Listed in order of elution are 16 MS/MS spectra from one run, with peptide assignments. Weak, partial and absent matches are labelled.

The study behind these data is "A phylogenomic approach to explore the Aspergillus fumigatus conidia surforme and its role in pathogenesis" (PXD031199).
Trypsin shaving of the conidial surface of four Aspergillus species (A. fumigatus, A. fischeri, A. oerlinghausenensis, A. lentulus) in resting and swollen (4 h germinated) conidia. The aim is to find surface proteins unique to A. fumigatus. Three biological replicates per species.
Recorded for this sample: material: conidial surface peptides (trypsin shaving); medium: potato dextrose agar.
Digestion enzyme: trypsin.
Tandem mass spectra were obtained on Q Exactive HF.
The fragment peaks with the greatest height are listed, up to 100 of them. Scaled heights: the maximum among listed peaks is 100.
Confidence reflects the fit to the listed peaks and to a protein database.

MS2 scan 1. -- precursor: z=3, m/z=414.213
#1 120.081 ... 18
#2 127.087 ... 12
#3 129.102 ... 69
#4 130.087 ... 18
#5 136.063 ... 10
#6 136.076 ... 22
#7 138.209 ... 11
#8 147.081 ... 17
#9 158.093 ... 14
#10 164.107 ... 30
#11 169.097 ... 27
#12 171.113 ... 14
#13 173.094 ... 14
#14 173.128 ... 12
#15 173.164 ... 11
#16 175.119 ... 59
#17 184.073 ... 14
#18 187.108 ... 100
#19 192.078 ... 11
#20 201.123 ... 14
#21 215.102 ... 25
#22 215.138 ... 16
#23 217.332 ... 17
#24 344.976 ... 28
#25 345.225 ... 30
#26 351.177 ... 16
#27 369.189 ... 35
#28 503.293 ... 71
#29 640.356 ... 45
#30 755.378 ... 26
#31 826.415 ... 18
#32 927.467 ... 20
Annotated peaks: 175.12 y1, 345.23 y3, 503.29 y5, 640.36 y6, 755.38 y7, 826.42 y8, 927.47 y9, 215.10 b2, 158.09 y1-17, 369.19 y7-18^2+, 187.11 a2, 171.11 VA internal, 173.09 TA internal, 173.13 VT-28 internal, 201.12 VT internal
Shortlist:
1. VDVTADHGTVAR (prob. 99%)
Explained intensity: 59%; Termini: one end was not made by the enzyme

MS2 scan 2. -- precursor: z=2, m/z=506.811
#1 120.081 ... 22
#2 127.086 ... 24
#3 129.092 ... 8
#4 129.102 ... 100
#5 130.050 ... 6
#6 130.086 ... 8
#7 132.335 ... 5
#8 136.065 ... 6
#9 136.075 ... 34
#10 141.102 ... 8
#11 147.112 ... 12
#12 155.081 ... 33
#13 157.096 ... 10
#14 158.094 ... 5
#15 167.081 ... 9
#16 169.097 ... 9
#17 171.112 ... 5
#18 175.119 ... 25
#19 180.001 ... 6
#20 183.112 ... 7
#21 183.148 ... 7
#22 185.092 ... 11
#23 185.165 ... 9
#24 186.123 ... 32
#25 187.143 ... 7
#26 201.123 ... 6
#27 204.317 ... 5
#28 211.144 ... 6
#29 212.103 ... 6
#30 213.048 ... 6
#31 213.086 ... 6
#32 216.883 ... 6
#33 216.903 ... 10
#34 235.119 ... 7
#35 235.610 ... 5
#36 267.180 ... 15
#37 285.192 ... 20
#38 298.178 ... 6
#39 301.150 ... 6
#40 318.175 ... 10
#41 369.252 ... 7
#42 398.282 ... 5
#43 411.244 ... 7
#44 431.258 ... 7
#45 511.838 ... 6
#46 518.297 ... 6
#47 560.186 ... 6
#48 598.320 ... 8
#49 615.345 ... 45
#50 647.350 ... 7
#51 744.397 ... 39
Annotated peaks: 147.11 y1, 318.18 y3, 431.26 y4, 518.30 y5, 615.35 y6, 186.12 b2, 285.19 b3, 398.28 b4, 129.10 y1-18, 130.09 y1-17, 301.15 y3-17, 598.32 y6-17, 169.10 b2-17, 267.18 b3-18, 298.18 IPS internal
Shortlist:
1. GKVIPSLNGK (prob. 99%)
Explained intensity: 43%; Termini: one end was not made by the enzyme

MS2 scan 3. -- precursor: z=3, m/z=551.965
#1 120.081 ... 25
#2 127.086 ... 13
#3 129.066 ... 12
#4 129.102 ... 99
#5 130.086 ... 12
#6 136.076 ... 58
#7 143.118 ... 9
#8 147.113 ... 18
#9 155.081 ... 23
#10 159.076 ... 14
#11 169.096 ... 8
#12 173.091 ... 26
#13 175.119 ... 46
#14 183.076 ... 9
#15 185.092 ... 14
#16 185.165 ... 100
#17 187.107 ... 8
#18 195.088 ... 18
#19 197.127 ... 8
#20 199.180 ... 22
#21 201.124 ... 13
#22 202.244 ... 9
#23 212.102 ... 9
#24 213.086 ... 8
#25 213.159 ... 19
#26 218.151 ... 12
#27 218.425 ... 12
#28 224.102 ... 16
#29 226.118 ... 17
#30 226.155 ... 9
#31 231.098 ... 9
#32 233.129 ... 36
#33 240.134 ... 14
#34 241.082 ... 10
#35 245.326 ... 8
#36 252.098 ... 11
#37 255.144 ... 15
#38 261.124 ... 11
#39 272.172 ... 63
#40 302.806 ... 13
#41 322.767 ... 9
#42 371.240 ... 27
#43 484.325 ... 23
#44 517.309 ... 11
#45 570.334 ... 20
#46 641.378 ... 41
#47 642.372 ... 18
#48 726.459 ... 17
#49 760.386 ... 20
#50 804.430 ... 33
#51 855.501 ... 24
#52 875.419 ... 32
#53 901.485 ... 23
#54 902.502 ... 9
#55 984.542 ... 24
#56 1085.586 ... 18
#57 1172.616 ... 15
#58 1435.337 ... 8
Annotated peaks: 175.12 y1, 272.17 y2, 371.24 y3, 484.33 y4, 726.46 y6, 855.50 y7, 984.54 y8, 1085.59 y9, 1172.62 y10, 213.16 b2, 255.14 y2-17, 185.17 a2
Shortlist:
1. LVDGPSTEENKIVPR (prob. 99%)
Explained intensity: 32%; Termini: one end was not made by the enzyme

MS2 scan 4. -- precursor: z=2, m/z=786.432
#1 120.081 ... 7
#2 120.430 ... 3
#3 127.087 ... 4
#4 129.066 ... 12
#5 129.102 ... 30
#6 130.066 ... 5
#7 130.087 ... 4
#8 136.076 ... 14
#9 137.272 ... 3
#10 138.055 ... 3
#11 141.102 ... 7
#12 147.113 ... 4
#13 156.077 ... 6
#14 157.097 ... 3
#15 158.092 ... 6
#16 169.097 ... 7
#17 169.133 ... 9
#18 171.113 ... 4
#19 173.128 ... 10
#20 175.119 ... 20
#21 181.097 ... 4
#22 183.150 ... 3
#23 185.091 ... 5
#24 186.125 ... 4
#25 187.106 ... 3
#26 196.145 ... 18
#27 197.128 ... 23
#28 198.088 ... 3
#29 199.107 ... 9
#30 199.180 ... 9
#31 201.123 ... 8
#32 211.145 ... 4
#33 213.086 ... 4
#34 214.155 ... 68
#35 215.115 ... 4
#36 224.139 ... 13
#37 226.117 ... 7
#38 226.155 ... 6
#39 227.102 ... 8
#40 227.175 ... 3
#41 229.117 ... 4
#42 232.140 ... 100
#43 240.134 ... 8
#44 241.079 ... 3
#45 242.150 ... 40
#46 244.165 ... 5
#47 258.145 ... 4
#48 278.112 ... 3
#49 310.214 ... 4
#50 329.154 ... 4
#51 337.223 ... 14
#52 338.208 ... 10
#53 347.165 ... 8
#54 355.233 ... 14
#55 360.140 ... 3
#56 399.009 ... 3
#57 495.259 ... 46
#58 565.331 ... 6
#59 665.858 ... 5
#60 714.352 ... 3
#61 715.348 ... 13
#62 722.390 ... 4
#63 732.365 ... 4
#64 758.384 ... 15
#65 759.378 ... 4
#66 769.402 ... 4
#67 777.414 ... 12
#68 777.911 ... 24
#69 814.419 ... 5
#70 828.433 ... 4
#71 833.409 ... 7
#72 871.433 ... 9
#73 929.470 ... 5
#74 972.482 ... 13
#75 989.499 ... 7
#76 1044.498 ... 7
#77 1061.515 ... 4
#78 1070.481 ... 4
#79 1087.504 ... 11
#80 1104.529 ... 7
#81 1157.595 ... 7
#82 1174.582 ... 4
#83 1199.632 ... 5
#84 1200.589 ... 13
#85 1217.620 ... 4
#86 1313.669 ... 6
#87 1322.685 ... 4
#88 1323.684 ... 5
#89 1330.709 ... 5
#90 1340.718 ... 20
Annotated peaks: 175.12 y1, 232.14 y2, 347.17 y3, 732.37 y6, 989.50 y9, 495.26 y9^2+, 1104.53 y10, 1217.62 y11, 1330.71 y12, 665.86 y12^2+, 722.39 y13^2+, 242.15 b2, 355.23 b3, 1340.72 b12, 158.09 y1-17, 215.12 y2-17, 329.15 y3-18, 714.35 y6-18, 715.35 y6-17, 814.42 y7-17, 871.43 y8-17, 972.48 y9-17, 1087.50 y10-17, 1199.63 y11-18, 1200.59 y11-17, 1313.67 y12-17, 224.14 b2-18, 337.22 b3-18, 338.21 b3-17, 565.33 b5-18, 1322.69 b12-18, 1323.68 b12-17, 214.16 a2, 777.41 precursor-18^2+, 777.91 precursor-17^2+, 129.10 GV-28 internal, 157.10 GV internal, 173.13 VT-28 internal, 199.18 II-28 internal, 201.12 VT internal, 227.18 II internal, 229.12 LD internal, 240.13 TGV-18 internal, 258.15 TGV internal
Shortlist:
1. QIILDTGVTQRDGR (prob. 75%)
2. anything else (prob. 25%)

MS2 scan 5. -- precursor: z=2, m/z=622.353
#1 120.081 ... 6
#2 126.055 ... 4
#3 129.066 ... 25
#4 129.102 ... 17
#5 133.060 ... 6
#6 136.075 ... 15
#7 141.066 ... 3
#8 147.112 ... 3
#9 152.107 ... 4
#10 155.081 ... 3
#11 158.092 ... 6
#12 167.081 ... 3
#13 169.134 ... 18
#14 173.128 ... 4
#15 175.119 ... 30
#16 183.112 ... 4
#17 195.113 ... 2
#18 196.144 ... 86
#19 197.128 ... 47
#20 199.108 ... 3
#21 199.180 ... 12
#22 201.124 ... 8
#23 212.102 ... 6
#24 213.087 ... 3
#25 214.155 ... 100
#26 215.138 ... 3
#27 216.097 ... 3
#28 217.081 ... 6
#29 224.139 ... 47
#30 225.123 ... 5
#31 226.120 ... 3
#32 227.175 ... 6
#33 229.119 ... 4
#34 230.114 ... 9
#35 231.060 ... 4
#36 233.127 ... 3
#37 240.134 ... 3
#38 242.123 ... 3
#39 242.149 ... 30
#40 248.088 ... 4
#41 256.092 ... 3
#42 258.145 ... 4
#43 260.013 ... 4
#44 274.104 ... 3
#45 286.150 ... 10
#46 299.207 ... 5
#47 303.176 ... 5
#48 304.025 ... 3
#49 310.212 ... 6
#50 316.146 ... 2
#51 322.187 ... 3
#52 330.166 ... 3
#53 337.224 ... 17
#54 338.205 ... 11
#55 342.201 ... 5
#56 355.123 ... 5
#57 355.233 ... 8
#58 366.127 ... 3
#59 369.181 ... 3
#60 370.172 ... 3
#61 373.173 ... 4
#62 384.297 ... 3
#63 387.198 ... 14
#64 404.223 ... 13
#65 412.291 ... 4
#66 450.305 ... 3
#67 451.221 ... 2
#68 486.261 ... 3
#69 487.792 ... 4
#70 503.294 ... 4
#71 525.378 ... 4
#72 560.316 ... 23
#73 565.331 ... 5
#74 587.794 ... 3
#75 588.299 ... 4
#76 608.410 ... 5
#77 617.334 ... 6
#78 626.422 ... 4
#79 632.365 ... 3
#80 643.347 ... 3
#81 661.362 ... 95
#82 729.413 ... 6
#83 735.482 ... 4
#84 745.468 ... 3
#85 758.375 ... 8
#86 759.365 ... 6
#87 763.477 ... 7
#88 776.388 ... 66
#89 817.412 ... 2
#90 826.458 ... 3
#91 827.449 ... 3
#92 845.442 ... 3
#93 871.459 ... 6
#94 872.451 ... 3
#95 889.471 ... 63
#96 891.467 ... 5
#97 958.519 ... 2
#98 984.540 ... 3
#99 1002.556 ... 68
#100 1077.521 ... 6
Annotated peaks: 175.12 y1, 303.18 y2, 404.22 y3, 503.29 y4, 560.32 y5, 661.36 y6, 776.39 y7, 889.47 y8, 1002.56 y9, 242.15 b2, 355.23 b3, 158.09 y1-17, 286.15 y2-17, 387.20 y3-17, 486.26 y4-17, 643.35 y6-18, 758.38 y7-18, 759.37 y7-17, 871.46 y8-18, 872.45 y8-17, 984.54 y9-18, 224.14 b2-18, 225.12 b2-17, 337.22 b3-18, 338.21 b3-17, 450.31 b4-18, 565.33 b5-18, 214.16 a2, 173.13 VT-28 internal, 183.11 VT-18 internal, 199.18 II-28 internal, 201.12 VT internal, 212.10 TQ-18 internal, 217.08 DT internal, 227.18 II internal, 229.12 LD internal, 230.11 TQ internal, 240.13 TGV-18 internal, 256.09 DTG-18 internal, 258.15 TGV internal, 274.10 DTG internal, 330.17 LDT internal, 342.20 ILD internal, 373.17 DTGV internal
Shortlist:
1. QIILDTGVTQR (prob. 75%)
2. anything else (prob. 25%)

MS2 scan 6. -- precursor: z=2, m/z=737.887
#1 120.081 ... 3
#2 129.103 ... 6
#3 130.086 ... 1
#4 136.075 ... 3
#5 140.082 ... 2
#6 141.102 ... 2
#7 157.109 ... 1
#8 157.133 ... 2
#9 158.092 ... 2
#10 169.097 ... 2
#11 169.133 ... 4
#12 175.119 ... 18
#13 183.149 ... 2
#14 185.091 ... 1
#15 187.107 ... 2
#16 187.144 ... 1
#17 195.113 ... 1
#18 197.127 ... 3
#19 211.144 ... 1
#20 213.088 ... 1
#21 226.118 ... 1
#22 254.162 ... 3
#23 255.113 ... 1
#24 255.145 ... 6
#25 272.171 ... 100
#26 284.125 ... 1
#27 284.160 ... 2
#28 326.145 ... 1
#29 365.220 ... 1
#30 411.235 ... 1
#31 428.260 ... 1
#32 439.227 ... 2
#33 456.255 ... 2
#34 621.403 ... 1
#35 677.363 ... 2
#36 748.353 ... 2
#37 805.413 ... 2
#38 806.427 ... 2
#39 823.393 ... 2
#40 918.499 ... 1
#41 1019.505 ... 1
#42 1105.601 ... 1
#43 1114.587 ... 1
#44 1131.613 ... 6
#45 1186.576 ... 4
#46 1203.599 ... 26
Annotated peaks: 175.12 y1, 272.17 y2, 823.39 y7, 1019.51 y9, 456.26 b4, 1203.60 b11, 157.11 y1-18, 158.09 y1-17, 254.16 y2-18, 255.15 y2-17, 1114.59 y10-18, 326.15 b3-17, 439.23 b4-17, 1186.58 b11-17, 428.26 a4, 169.10 VS-18 internal, 169.13 PV-28 internal, 183.15 IP-28 internal, 185.09 DP-28 internal, 187.11 VS internal, 197.13 PV internal, 211.14 IP internal, 213.09 DP internal, 284.16 PVS internal, 136.08 imm. Y
Shortlist:
1. RDAIPVSVSYDPR (prob. 85%)
2. anything else (prob. 15%)
Explained intensity: 82%; Termini: one end was not made by the enzyme

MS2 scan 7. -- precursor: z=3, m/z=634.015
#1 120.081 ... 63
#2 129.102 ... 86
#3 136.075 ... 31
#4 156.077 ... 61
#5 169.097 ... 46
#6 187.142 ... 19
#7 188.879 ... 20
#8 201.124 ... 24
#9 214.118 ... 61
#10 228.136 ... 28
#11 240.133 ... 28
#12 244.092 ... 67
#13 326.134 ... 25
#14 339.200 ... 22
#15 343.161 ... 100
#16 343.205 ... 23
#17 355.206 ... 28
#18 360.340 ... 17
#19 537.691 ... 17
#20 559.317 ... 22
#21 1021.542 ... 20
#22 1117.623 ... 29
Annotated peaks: 156.08 y1, 355.21 y3, 1117.62 y11, 559.32 y11^2+, 214.12 b2, 343.16 b3, 326.13 b3-17
Shortlist:
1. VNEVVGANPPALEAAIKAH (prob. 90%)
Explained intensity: 39%; Termini: one end was not made by the enzyme

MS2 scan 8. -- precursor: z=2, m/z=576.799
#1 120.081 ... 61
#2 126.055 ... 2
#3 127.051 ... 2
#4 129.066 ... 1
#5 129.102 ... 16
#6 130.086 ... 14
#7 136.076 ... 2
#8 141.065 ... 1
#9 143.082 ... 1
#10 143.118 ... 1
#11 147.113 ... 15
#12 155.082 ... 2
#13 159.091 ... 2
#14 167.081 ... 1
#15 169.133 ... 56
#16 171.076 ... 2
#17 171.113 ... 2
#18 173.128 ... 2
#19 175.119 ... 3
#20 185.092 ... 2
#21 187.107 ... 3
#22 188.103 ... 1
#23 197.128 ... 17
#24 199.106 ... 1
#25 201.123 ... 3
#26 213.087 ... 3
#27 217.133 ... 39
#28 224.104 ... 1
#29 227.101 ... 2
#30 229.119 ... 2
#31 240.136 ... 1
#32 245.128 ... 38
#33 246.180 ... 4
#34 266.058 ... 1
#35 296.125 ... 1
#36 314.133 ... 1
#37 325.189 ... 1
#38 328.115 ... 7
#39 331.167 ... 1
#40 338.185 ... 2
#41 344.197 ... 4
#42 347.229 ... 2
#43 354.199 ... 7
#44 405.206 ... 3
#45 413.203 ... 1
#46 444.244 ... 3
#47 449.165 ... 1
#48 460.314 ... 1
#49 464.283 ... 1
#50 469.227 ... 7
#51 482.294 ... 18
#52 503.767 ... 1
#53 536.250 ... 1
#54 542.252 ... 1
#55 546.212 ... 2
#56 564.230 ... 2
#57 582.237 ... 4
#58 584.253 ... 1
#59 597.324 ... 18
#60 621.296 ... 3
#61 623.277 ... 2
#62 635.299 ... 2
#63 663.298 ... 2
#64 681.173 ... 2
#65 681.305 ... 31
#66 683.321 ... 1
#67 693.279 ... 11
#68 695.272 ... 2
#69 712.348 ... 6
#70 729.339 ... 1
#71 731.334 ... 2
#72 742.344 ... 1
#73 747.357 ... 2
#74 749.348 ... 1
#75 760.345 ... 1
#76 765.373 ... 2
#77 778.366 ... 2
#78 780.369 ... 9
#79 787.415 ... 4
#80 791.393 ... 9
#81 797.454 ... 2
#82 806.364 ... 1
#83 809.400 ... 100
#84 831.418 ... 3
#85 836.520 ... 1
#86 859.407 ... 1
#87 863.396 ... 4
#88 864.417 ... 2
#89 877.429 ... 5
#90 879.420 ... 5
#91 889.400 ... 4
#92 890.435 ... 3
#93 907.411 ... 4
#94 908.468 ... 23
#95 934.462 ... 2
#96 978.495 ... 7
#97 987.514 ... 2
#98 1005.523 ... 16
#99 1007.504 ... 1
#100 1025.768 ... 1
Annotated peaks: 147.11 y1, 246.18 y2, 347.23 y3, 460.31 y4, 597.32 y5, 712.35 y6, 809.40 y7, 405.21 y7^2+, 908.47 y8, 1005.52 y9, 245.13 b2, 344.20 b3, 693.28 b6, 806.36 b7, 907.41 b8, 129.10 y1-18, 130.09 y1-17, 791.39 y7-18, 987.51 y9-18, 889.40 b8-18, 217.13 a2, 879.42 a8, 169.13 PV-28 internal, 173.13 TV-28 internal, 185.09 PD-28 internal, 197.13 PV internal, 201.12 TV internal, 213.09 PD internal, 449.17 VPDD[Cation:Na] internal, 546.21 PVPDD[Cation:Na] internal, 564.23 PDD[Cation:Na]IT internal, 663.30 PDD[Cation:Na]ITV internal, 120.08 imm. F
Shortlist:
1. FPVPDDITVK plus a sodium ion in place of a proton (+21.982 Da), site not determined (prob. 90%)

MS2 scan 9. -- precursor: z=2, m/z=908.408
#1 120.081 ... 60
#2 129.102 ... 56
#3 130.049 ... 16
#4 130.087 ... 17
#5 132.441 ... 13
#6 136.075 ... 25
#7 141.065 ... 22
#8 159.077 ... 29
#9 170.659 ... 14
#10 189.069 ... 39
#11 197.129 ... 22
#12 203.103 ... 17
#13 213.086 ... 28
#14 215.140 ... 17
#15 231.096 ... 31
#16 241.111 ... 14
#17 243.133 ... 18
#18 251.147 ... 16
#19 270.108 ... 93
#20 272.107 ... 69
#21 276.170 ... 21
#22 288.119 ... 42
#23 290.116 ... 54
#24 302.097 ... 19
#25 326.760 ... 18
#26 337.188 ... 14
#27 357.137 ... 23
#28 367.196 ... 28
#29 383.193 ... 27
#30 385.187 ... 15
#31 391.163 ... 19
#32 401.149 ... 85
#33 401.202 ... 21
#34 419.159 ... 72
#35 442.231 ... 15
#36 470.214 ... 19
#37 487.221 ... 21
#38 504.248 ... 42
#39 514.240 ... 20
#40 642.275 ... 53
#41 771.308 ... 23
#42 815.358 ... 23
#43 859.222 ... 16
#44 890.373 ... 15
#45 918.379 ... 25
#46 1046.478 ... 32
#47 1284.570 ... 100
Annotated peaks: 367.20 y3, 815.36 y7, 1284.57 y12, 189.07 b2, 290.12 b3, 419.16 b4, 272.11 b3-18, 401.15 b4-18, 391.16 a4, 270.11 PGD internal, 288.12 GTE internal, 302.10 GDE internal, 357.14 PGDS internal, 383.19 IPGD internal, 401.20 GTEI internal, 120.08 imm. F, 136.08 imm. Y
Shortlist:
1. MGTEIPGDSLGDEFKGY (prob. 90%)
Explained intensity: 54%; Termini: one end was not made by the enzyme

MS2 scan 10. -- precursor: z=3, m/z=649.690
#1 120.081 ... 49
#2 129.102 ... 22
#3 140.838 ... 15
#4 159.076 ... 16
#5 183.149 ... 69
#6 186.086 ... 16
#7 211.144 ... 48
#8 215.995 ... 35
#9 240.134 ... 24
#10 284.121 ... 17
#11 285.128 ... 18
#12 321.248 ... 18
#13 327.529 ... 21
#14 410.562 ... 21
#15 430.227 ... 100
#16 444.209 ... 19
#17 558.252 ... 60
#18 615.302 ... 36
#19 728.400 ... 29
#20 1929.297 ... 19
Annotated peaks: 430.23 y4, 615.30 y6, 728.40 y7, 444.21 b4, 558.25 b5, 129.10 y1-18, 159.08 a2
Shortlist:
1. ADEKNPIPLLQIGQPGEK (prob. 90%)
Explained intensity: 43%; Termini: one end was not made by the enzyme

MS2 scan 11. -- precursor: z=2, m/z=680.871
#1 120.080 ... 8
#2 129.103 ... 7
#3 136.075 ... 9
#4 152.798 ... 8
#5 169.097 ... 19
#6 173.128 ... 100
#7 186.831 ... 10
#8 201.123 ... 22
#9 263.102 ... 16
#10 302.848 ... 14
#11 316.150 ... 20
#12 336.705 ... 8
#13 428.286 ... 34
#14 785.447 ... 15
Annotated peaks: 428.29 y4, 785.45 y7, 201.12 b2, 316.15 b3, 129.10 y1-18, 173.13 a2, 169.10 PA internal, 263.10 DF internal, 120.08 imm. F
Shortlist:
1. TVDFILDEPAIK (prob. 90%)
Explained intensity: 83%

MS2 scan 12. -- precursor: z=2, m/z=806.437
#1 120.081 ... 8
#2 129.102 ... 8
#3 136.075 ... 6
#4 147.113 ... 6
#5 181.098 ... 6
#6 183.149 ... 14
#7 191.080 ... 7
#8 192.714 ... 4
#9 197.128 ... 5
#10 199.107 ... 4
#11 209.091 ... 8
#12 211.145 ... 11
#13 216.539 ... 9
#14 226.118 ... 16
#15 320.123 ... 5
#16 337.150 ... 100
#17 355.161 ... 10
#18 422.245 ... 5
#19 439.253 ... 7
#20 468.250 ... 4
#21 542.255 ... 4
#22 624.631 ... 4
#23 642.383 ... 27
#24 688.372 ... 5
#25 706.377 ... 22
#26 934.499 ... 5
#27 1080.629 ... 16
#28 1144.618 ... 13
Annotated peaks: 147.11 y1, 706.38 y6, 934.50 y8, 1144.62 y10, 355.16 b3, 468.25 b4, 129.10 y1-18, 642.38 y6-64, 688.37 y6-18, 1080.63 y10-64, 209.09 b2-18, 337.15 b3-18, 199.11 a2, 183.15 LP-28 internal, 211.15 LP internal, 226.12 PQ internal, 439.25 PLLD internal
Shortlist:
1. EPQLPLLDPTM[Oxidation]TIK (prob. 90%)
Explained intensity: 81%; Termini: one end was not made by the enzyme

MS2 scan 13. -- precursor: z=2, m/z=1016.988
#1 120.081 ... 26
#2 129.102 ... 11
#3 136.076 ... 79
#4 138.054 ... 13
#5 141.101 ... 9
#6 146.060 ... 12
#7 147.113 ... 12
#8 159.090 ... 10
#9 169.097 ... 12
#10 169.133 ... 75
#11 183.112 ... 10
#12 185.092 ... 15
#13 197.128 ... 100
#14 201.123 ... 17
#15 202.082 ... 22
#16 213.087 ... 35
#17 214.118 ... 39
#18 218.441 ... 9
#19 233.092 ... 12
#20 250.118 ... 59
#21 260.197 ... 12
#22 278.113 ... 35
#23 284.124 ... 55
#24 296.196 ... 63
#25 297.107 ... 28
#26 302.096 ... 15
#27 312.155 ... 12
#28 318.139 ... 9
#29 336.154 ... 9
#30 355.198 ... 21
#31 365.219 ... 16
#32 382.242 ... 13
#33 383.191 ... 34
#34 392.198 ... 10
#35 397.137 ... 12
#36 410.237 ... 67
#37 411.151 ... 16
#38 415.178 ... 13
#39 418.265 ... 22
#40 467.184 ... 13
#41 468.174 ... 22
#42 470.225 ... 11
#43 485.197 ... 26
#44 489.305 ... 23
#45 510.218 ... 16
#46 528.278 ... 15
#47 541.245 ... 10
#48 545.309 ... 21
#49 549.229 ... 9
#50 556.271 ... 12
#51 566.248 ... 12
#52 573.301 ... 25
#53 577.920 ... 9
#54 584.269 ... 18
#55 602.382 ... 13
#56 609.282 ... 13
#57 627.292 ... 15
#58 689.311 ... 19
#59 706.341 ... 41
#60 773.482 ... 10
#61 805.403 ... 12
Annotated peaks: 411.15 y3, 510.22 y4, 609.28 y5, 706.34 y6, 805.40 y7, 202.08 b2, 485.20 b5, 584.27 b6, 278.11 y2-18, 689.31 y6-17, 397.14 b4-17, 467.18 b5-18, 468.17 b5-17, 566.25 b6-18, 556.27 a6, 284.12 PDA internal, 296.20 VVP internal, 383.19 PDAV internal, 470.23 PDAVS internal, 136.08 imm. Y
Shortlist:
1. SNPDAVSLEDTVVPVVN[Deamidated]YN (prob. 50%)
2. SNPDAVSLEDTVVPVVNYN[Deamidated] (prob. 30%)
3. anything else (prob. 20%)

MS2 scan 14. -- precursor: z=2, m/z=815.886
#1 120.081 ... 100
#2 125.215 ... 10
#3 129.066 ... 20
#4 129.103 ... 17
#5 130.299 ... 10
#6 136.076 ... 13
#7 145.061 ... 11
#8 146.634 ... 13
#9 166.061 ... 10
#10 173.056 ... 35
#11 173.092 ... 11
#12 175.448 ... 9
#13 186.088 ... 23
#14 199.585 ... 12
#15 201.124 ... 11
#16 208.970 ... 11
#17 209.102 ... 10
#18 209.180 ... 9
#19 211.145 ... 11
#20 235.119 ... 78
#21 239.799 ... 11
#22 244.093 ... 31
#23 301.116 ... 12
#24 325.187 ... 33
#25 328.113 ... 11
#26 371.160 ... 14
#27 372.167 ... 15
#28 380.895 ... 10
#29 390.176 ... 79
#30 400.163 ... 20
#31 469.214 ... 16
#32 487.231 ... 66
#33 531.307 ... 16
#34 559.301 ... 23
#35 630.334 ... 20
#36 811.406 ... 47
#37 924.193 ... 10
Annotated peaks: 390.18 y3, 487.23 y4, 811.41 y7, 173.06 b2, 244.09 b3, 301.12 b4, 372.17 y3-18, 145.06 a2, 129.07 GA internal, 186.09 GQ internal, 209.10 HA internal, 211.15 IP internal, 235.12 PH internal, 325.19 PLN internal, 559.30 PLNPH internal, 630.33 PLNPHA internal, 120.08 imm. F, 136.08 imm. Y
Shortlist:
1. DGAGQMFIPLNPHAY (prob. 75%)
2. anything else (prob. 25%)

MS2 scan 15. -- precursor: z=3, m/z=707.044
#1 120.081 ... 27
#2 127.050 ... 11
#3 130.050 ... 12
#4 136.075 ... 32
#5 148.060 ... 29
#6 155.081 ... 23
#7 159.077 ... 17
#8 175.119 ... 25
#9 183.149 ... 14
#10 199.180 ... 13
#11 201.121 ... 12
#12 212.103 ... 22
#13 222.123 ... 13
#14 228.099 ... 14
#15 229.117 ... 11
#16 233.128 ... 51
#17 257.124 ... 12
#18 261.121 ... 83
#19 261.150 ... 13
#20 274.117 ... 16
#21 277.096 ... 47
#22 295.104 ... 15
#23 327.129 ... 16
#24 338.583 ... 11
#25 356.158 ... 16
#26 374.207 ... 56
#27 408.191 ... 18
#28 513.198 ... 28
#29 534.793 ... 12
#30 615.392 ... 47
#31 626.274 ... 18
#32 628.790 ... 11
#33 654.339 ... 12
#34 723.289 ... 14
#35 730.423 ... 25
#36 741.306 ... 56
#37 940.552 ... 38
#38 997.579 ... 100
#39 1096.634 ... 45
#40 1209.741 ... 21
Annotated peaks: 175.12 y1, 615.39 y5, 730.42 y6, 940.55 y8, 997.58 y9, 1096.63 y10, 1209.74 y11, 127.05 b2-18, 356.16 b5-18, 374.21 PYL internal, 408.19 FPY internal, 120.08 imm. F, 136.08 imm. Y
Shortlist:
1. GSGTAEFPYLVGPLDAIQKR (prob. 90%)
Explained intensity: 44%; Termini: one end was not made by the enzyme

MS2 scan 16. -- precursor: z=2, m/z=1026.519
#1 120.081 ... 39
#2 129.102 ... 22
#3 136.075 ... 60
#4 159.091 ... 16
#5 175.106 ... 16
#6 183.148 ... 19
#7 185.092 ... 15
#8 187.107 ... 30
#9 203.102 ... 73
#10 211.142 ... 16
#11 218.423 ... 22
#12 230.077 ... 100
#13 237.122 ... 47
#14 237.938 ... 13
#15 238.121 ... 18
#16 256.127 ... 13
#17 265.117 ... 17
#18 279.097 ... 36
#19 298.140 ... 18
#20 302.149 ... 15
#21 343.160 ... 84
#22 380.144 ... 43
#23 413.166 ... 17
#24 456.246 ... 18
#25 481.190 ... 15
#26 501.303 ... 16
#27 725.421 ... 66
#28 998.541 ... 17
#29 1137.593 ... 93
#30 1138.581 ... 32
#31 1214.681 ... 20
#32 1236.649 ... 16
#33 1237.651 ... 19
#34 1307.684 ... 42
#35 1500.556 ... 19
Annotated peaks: 230.08 b2, 343.16 b3, 456.25 b4, 725.42 b6, 1137.59 b10, 1236.65 b11, 1307.68 b12, 175.11 TT-28 internal, 185.09 TT-18 internal, 203.10 TT internal, 237.12 TY-28 internal, 265.12 TY internal, 279.10 YD internal, 298.14 PAE internal, 380.14 TYD internal, 413.17 PAED internal, 481.19 TTYD internal, 120.08 imm. F, 136.08 imm. Y, 1237.65 b11 M+1
Shortlist:
1. DNLILRPAEDVATTYDVF (prob. 90%)
Explained intensity: 74%; Termini: one end was not made by the enzyme